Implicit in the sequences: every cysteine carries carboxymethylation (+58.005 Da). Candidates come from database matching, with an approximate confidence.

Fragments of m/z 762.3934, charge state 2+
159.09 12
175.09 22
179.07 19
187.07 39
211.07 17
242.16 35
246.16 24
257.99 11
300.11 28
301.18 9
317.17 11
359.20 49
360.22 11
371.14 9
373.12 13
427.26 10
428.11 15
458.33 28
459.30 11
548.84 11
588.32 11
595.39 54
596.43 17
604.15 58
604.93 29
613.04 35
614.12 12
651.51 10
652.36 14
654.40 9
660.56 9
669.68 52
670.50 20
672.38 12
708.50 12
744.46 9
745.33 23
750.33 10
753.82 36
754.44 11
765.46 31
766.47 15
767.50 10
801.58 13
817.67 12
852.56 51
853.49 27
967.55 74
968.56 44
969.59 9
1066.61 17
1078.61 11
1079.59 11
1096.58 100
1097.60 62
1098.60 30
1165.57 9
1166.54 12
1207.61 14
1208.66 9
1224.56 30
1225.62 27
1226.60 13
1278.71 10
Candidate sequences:
1. GELQEDSGLHVLAR - near certain, 99%
Mods: none; Elemental formula: C64H106N20O23; Monoisotopic mass: 1522.7740 Da; Precursor error: -1.1 ppm; Matched intensity: 69%; Backbone bonds with an ion: 12 of 13; Species: Mus musculus
Annotation:
159.09 12 a2
175.09 22 y1
179.07 19 n/a
187.07 39 b2
211.07 17 n/a
242.16 35 n/a
246.16 24 y2
257.99 11 n/a
300.11 28 b3
301.18 9 n/a
317.17 11 n/a
359.20 49 y3
360.22 11 y3+i
371.14 9 n/a
373.12 13 n/a
427.26 10 n/a
428.11 15 b4
458.33 28 y4
459.30 11 y4+i
548.84 11 y10^2
588.32 11 n/a
595.39 54 y5
596.43 17 y5+i
604.15 58 n/a
604.93 29 n/a
613.04 35 y11^2
614.12 12 n/a
651.51 10 n/a
652.36 14 n/a
654.40 9 n/a
660.56 9 n/a
669.68 52 y12^2
670.50 20 n/a
672.38 12 b6
708.50 12 y6
744.46 9 n/a
745.33 23 n/a
750.33 10 n/a
753.82 36 precursor-18^2
754.44 11 n/a
765.46 31 y7
766.47 15 y7+i
767.50 10 n/a
801.58 13 n/a
817.67 12 n/a
852.56 51 y8
853.49 27 y8+i
967.55 74 y9
968.56 44 y9+i
969.59 9 n/a
1066.61 17 b10
1078.61 11 y10-18
1079.59 11 y10-17
1096.58 100 y10
1097.60 62 y10+i
1098.60 30 n/a
1165.57 9 b11
1166.54 12 n/a
1207.61 14 y11-17
1208.66 9 y11-17+i
1224.56 30 y11
1225.62 27 y11+i
1226.60 13 n/a
1278.71 10 b12

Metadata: Proteolytic enzyme: trypsin. MS instrument: Orbitrap Fusion Lumos | fragmentation: HCD. The fragment scans are low resolution (about ±0.5 m/z).